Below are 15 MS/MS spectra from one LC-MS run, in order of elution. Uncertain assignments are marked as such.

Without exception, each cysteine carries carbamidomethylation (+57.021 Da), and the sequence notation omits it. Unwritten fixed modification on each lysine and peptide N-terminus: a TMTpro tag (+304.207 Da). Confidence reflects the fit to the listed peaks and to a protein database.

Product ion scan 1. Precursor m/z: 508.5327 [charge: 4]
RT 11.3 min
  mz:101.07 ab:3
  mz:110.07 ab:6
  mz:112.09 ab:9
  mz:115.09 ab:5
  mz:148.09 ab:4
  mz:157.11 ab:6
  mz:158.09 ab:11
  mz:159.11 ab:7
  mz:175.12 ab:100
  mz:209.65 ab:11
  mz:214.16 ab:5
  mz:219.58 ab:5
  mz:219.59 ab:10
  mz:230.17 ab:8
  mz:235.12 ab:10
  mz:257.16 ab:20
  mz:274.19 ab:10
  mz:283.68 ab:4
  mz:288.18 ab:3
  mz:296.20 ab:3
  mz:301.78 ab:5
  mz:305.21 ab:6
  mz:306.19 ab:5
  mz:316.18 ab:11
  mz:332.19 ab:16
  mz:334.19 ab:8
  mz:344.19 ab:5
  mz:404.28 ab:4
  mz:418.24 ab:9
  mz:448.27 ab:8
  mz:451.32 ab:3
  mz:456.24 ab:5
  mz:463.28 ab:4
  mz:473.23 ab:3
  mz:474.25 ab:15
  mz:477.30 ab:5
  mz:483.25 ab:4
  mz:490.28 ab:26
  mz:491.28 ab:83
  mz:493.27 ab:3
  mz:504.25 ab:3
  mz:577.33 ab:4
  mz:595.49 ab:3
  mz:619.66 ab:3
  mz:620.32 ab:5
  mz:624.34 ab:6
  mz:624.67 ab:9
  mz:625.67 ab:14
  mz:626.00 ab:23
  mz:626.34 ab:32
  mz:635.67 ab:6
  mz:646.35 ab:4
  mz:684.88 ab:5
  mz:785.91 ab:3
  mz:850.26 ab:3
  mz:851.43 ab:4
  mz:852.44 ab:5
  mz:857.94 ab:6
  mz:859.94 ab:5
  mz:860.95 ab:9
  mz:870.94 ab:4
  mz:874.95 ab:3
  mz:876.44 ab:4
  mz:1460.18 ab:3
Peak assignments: y1+ (175.12), y7++ (577.33), y9++ (684.88), y11++ (785.91), b3++ (332.19), b6++ (483.25), y1-H2O+ (157.11), y1-NH3+ (158.09), b3-NH3+ (646.35), b6-H2O++ (474.25), imm Q (101.07), imm R-NH3 (112.09), intact tag (305.21)
Top candidate: RSDSQSQTETKR
Confidence: toss-up
Competing matches: nothing close

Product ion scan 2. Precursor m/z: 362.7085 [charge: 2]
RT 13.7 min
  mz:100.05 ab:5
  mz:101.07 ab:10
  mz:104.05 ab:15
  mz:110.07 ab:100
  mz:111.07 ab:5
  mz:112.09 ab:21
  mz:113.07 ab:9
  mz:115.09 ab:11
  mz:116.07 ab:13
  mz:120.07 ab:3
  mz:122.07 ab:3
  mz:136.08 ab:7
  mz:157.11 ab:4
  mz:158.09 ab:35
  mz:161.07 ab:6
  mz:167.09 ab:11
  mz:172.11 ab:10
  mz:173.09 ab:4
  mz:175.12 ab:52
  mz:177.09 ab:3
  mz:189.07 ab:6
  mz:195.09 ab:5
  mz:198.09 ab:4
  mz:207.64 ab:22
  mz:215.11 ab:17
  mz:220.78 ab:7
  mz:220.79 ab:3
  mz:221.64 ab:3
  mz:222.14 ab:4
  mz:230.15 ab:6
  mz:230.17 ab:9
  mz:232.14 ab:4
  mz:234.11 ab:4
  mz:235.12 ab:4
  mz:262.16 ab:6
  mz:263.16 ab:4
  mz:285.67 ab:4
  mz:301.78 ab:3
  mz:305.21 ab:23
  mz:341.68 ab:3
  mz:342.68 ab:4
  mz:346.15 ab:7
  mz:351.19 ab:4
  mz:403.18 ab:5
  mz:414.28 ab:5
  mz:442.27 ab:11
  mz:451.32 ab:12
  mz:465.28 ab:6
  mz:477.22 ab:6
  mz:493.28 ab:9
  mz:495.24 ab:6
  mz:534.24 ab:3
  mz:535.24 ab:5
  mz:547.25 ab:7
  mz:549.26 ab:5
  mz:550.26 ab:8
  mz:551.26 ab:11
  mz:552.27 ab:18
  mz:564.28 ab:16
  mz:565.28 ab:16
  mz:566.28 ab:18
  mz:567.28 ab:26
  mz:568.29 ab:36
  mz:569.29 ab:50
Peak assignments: no assignments
Top candidate: unknown

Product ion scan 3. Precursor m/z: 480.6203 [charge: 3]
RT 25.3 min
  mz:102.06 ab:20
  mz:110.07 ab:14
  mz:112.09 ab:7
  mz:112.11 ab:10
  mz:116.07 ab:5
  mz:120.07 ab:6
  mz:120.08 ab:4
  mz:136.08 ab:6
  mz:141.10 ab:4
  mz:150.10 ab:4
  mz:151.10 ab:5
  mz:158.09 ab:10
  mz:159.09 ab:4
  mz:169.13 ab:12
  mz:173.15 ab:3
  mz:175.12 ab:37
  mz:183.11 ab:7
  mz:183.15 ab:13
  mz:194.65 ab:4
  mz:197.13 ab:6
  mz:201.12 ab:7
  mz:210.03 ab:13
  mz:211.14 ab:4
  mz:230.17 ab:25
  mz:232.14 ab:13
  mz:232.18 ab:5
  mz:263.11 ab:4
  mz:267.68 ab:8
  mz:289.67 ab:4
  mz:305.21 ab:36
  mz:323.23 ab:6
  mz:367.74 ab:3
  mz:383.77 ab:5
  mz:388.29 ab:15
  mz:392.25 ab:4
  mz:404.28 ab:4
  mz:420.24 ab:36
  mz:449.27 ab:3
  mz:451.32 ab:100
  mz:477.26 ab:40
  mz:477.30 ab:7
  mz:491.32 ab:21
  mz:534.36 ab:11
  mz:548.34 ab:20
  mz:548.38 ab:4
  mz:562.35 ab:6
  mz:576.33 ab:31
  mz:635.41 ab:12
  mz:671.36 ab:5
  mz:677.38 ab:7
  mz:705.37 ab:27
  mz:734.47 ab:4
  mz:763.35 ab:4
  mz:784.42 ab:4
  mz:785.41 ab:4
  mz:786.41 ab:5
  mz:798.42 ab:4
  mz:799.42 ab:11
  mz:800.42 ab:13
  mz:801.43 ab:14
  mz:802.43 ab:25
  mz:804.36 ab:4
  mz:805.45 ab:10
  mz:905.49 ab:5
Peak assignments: y1+ (451.32), y2+ (548.38), y3+ (635.41), b1+ (420.24), b4+ (805.45), a1+ (392.25), imm R-NH3 (112.09), intact tag (305.21)
Top candidate: DRTQSPK
Confidence: very likely
Competing matches: nothing close
Error: +0.1 ppm; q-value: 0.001

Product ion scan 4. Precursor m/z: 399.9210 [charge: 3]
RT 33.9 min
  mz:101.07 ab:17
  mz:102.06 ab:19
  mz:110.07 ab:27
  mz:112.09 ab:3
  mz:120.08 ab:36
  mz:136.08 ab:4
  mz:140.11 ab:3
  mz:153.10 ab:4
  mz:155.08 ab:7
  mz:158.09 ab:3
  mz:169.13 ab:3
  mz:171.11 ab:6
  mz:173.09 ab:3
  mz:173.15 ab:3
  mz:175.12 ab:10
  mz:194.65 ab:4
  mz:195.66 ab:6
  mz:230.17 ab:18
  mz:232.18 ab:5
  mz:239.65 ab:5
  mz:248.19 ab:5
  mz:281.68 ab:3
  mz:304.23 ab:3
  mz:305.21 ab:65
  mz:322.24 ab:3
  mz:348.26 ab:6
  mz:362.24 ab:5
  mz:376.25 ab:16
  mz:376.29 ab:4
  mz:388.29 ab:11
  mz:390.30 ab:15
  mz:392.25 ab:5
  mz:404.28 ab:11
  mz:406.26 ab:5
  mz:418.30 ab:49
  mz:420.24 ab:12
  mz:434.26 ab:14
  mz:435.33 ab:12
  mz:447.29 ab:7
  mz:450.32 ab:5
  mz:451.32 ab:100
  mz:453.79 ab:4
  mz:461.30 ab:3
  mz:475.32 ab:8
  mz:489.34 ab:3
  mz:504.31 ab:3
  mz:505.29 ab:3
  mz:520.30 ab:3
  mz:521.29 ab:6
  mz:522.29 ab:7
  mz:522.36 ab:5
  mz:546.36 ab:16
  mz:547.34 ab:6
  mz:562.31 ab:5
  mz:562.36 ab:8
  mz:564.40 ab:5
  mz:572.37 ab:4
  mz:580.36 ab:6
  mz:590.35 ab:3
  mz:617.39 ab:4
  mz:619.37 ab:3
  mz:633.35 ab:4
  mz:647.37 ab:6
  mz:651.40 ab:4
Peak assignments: y1+ (451.32), b1+ (418.30), b2+ (475.32), b3+ (562.36), y4-NH3+ (619.37), a1+ (390.30), intact tag (305.21)
Top candidate: IGSAGGK
Confidence: long shot
Competing matches: nothing close

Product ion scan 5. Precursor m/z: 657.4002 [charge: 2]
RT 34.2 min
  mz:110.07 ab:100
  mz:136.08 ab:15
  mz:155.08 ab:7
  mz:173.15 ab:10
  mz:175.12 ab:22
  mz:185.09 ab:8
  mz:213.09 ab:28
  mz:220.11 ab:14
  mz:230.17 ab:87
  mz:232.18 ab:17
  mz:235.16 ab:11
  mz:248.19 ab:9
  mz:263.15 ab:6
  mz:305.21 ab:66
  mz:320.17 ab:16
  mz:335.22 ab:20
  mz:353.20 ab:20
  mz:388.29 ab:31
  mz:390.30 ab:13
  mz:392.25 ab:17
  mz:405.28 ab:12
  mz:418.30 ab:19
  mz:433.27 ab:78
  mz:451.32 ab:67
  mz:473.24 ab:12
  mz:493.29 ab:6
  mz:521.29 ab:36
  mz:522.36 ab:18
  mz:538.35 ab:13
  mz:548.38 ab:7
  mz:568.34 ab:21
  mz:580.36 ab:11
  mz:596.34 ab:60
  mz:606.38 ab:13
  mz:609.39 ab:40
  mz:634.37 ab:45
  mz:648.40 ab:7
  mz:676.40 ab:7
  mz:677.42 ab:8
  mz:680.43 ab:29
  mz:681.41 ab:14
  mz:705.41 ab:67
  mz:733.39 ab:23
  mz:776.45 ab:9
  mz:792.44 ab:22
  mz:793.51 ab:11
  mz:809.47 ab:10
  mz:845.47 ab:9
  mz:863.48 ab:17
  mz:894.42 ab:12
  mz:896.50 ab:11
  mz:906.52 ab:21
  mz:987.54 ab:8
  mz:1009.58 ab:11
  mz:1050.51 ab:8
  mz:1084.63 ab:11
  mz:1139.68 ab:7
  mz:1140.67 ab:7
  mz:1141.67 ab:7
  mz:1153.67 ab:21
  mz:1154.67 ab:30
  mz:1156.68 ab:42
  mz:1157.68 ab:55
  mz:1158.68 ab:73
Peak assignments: y1+ (451.32), y2+ (538.35), y3+ (609.39), y4+ (680.43), y5+ (809.47), y6+ (896.50), b1+ (418.30), b3+ (634.37), b4+ (705.41), b5+ (776.45), b6+ (863.48), y5-NH3+ (792.44), b6-H2O+ (845.47), a1+ (390.30), a3+ (606.38), a4+ (677.42), precursor-H2O++ (648.40), intact tag (305.21)
Top candidate: ISEAASK
Confidence: very likely
Competing matches: nothing close
Error: +0.8 ppm; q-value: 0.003

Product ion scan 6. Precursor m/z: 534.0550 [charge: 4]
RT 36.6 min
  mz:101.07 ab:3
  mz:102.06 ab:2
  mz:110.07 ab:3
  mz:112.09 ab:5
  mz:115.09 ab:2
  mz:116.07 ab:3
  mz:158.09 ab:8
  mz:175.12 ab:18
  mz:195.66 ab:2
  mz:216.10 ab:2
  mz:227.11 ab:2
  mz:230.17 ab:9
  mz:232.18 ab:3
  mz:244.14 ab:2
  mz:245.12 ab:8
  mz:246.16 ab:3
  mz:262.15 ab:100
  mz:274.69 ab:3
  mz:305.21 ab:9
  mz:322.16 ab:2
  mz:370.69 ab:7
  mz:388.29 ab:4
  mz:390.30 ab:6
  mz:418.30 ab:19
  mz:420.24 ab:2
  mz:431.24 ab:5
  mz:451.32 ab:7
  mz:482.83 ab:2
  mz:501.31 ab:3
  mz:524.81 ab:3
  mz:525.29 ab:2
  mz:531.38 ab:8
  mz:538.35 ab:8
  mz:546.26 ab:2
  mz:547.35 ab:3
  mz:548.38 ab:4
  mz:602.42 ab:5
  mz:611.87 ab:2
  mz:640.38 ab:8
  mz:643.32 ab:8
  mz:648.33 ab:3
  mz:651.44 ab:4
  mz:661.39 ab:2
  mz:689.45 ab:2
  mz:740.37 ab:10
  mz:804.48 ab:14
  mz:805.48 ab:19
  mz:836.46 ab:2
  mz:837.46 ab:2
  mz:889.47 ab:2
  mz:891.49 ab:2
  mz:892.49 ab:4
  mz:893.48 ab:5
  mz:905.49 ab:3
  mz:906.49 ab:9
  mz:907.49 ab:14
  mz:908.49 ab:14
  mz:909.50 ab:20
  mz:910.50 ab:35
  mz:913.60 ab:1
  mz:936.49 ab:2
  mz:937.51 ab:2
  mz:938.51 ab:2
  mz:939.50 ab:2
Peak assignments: no assignments
Top candidate: no confident match

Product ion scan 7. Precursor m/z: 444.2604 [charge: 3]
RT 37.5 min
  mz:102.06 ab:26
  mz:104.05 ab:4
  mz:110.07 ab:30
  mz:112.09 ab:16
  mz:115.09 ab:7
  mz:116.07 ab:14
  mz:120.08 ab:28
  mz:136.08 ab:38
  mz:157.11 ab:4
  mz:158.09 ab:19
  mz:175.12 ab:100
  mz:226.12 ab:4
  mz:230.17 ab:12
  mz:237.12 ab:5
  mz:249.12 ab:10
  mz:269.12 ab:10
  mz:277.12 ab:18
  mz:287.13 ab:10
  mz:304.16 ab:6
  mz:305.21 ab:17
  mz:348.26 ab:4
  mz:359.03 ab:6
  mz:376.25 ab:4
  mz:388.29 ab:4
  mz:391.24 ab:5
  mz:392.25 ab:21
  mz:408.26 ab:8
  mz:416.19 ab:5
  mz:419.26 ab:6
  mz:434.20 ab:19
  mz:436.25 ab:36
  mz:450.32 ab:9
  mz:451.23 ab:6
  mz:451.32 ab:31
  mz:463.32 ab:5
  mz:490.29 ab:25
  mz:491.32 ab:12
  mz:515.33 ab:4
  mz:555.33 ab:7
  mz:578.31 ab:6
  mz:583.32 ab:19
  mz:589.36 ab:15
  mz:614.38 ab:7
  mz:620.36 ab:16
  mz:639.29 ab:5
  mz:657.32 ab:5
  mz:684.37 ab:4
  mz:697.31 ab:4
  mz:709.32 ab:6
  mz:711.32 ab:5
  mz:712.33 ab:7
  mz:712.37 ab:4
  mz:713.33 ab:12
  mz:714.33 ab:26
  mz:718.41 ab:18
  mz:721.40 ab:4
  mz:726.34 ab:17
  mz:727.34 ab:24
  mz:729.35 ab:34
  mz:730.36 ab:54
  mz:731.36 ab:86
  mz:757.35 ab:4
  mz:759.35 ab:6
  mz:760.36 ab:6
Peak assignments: no assignments
Top candidate: not identified

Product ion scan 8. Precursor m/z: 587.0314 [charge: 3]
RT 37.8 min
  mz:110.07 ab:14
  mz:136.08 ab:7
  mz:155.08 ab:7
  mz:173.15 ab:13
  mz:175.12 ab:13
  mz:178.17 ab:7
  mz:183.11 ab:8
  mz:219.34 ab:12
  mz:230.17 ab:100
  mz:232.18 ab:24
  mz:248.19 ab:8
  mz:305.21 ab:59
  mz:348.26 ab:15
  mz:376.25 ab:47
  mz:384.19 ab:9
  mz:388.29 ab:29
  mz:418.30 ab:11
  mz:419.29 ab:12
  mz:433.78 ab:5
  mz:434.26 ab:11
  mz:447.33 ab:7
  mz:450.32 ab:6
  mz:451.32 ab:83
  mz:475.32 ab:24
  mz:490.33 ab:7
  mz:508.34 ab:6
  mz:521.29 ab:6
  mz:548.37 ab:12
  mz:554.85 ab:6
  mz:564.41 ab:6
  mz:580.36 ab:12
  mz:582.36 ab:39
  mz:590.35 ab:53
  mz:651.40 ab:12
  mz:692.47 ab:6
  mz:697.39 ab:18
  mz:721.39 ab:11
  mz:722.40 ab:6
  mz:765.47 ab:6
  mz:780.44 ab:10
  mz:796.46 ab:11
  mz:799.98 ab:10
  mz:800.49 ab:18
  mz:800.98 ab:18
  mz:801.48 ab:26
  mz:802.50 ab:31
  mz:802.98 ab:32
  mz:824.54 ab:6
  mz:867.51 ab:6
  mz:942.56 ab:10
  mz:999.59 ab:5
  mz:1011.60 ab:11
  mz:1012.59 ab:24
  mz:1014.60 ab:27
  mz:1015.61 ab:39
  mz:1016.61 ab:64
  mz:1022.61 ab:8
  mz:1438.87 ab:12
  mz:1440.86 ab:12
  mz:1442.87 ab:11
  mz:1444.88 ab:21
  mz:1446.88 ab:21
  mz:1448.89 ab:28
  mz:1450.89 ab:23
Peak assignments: no assignments
Top candidate: none found

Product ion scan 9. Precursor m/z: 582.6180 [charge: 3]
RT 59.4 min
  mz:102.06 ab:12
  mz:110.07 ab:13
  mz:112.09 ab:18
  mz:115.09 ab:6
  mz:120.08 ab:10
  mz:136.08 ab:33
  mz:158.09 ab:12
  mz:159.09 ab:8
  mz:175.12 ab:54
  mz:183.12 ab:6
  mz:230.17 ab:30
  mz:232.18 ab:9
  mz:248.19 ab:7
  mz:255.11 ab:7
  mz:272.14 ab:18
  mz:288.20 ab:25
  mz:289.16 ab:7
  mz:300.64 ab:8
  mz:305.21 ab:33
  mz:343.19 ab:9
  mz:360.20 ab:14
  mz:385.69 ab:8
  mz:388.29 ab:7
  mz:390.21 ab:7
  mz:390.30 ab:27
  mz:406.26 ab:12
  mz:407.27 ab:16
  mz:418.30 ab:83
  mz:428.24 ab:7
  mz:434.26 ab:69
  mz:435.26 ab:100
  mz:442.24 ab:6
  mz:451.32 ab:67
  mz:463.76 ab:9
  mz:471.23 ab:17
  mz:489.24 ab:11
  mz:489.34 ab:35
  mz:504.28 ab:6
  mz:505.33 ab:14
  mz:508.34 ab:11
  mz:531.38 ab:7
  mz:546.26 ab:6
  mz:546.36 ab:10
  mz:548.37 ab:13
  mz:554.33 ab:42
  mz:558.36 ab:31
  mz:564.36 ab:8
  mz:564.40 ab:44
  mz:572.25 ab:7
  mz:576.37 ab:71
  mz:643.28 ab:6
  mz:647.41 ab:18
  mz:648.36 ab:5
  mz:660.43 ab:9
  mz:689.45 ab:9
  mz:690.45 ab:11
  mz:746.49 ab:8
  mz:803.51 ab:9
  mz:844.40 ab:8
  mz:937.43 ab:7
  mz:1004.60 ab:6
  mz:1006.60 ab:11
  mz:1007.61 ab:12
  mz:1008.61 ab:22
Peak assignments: no assignments
Top candidate: no reliable match

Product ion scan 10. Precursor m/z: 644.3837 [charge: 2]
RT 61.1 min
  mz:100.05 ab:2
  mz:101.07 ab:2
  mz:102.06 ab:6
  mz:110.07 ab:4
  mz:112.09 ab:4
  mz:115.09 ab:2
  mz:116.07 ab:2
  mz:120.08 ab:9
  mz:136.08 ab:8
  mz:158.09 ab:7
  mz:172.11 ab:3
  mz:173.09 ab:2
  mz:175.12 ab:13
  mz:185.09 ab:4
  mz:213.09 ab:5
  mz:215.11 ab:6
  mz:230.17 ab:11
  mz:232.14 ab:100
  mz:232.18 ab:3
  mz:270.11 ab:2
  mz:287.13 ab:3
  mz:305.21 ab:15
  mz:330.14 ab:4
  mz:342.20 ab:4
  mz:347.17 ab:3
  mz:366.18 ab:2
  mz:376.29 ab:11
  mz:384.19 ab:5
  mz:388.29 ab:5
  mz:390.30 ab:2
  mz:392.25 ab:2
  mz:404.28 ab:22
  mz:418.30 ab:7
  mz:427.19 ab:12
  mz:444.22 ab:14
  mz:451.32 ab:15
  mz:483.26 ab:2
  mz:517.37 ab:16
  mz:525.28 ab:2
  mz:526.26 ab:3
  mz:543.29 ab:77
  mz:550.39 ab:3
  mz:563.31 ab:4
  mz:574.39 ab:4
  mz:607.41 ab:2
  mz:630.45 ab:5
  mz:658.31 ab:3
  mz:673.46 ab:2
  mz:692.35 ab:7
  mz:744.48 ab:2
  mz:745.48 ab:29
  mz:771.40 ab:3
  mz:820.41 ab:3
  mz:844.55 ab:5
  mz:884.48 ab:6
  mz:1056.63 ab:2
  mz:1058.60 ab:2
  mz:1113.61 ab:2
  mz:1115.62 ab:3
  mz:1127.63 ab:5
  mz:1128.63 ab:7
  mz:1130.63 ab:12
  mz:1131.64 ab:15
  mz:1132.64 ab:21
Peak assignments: no assignments
Top candidate: no reliable match

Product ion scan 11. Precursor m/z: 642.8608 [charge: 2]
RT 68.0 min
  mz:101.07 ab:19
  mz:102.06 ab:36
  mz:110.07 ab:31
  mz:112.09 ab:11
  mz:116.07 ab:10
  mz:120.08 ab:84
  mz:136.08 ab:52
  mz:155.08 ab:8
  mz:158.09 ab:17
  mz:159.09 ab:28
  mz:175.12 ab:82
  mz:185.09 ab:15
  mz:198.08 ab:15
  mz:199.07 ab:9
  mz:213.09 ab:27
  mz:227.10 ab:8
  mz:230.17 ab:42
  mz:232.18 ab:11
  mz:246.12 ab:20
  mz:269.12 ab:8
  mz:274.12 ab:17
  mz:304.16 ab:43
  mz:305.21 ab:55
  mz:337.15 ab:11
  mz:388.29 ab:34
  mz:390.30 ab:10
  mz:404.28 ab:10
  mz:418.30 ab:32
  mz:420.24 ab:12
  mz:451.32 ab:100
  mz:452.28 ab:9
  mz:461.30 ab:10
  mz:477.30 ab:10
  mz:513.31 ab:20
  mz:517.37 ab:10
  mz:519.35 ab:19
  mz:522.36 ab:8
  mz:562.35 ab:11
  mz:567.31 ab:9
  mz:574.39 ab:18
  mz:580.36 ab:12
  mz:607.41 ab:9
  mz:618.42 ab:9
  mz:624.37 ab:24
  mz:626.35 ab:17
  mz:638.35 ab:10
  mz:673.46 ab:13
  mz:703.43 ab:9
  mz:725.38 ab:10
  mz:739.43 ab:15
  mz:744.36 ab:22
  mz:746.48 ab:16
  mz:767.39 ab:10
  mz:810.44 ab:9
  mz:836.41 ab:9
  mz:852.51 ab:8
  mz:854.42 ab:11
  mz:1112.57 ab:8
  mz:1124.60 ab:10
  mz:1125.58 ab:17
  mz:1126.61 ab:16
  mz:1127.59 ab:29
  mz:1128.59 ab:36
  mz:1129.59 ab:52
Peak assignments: y1+ (175.12), y2+ (304.16), b1+ (452.28), b3+ (626.35), b4+ (739.43), b5+ (852.51), y1-NH3+ (158.09), imm E (102.06), imm R-NH3 (112.09), imm F (120.08), intact tag (305.21)
Top candidate: FSSILEER
Confidence: very likely
Competing matches: nothing close
Error: +1.9 ppm; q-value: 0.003

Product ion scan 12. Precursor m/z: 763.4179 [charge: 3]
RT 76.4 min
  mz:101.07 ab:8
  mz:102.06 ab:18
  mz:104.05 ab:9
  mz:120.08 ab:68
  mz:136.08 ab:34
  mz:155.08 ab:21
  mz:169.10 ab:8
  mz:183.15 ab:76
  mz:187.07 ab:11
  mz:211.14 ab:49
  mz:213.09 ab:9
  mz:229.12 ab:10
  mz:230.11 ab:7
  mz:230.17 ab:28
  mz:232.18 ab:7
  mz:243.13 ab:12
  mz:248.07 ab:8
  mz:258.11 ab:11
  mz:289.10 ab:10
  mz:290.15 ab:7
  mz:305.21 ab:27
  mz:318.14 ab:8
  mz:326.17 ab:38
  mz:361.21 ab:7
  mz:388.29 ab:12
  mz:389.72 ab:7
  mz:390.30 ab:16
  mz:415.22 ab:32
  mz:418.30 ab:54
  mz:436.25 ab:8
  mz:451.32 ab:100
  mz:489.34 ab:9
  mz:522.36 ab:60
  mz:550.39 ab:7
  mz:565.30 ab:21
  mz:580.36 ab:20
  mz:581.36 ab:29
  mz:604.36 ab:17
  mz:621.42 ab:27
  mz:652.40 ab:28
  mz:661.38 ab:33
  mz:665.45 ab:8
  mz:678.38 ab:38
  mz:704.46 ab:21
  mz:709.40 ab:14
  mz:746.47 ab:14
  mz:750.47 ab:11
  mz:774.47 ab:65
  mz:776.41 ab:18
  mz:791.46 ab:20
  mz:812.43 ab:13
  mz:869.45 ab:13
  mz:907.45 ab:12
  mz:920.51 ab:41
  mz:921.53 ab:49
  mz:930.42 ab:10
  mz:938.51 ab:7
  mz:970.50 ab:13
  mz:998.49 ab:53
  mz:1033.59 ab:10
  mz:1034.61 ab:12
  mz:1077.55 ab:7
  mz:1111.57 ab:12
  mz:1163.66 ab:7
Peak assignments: y1+ (451.32), y2+ (522.36), y3+ (621.42), y4+ (750.47), b1+ (418.30), b2+ (489.34), b3+ (604.36), b4+ (661.38), b5+ (774.47), b6+ (921.53), b7+ (1034.61), b8+ (1163.66), a1+ (390.30), a5+ (746.47), imm Q (101.07), imm E (102.06), imm F (120.08), intact tag (305.21)
Top candidate: LADGLFLESCQEVAK
Confidence: near certain
Competing matches: nothing close
Error: -2.6 ppm; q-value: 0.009

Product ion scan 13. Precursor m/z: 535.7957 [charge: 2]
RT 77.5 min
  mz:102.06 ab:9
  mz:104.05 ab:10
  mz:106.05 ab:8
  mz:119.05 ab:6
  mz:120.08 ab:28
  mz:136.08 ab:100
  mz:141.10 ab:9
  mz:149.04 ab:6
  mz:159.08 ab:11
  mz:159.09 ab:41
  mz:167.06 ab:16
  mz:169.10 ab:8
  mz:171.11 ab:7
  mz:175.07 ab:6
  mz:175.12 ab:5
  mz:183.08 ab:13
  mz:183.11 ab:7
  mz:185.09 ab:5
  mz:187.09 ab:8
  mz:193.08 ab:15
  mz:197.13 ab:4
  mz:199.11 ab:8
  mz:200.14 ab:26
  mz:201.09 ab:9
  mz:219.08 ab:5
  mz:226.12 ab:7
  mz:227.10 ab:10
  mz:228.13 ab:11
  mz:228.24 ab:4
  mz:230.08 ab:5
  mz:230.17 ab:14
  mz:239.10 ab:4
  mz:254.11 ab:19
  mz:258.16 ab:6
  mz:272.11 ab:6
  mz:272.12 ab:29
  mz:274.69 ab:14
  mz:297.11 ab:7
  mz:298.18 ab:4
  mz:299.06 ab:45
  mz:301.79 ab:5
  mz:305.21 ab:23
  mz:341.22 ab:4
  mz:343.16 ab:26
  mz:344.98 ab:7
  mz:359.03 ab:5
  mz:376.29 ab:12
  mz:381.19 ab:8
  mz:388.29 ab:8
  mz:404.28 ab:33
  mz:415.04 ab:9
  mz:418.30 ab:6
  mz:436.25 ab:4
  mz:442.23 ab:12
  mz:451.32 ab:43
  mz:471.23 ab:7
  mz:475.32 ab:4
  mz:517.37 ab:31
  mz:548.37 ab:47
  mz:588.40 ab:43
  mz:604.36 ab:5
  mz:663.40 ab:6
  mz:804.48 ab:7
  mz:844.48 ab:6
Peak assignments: no assignments
Top candidate: none found

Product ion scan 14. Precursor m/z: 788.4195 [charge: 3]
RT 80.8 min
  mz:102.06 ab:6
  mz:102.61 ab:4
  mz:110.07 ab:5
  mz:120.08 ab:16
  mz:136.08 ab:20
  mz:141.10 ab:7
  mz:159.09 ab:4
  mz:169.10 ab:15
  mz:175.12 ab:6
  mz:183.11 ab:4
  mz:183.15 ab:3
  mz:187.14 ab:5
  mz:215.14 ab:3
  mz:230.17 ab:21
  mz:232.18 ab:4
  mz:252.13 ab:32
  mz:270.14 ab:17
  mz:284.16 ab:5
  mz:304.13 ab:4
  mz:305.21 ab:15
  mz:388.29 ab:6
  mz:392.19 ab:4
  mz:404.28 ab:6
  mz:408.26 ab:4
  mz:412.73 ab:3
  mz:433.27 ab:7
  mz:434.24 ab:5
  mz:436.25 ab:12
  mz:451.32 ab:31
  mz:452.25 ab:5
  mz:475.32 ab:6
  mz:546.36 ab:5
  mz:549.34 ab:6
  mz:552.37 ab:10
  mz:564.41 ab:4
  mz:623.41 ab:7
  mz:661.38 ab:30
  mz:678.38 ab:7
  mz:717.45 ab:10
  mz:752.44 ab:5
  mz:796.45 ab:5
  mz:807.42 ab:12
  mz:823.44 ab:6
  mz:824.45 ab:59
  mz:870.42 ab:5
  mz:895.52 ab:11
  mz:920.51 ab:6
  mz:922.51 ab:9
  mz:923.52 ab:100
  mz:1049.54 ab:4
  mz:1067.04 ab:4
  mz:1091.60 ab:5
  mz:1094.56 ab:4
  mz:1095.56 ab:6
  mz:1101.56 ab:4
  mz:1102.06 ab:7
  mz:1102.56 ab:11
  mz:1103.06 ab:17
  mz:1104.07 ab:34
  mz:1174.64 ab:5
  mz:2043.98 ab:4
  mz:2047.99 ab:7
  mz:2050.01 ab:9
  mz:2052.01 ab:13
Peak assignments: no assignments
Top candidate: no reliable match

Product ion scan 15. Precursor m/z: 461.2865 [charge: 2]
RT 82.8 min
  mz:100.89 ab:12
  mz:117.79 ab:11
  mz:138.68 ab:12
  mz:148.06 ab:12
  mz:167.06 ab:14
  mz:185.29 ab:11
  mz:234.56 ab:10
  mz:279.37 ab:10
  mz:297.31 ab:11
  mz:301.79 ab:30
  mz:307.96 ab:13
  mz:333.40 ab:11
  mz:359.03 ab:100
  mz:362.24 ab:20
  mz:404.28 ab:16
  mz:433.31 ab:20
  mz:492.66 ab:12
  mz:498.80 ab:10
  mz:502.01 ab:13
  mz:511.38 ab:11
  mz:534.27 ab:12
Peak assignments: no assignments
Top candidate: not identified

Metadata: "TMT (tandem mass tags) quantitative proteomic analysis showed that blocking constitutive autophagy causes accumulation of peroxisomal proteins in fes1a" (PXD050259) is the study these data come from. The sample is from Arabidopsis thaliana. The sample: material: seedlings; medium: MS solid medium. Enzymatic digestion was performed using trypsin. Which instrument and fragmentation? Q Exactive HF and HCD.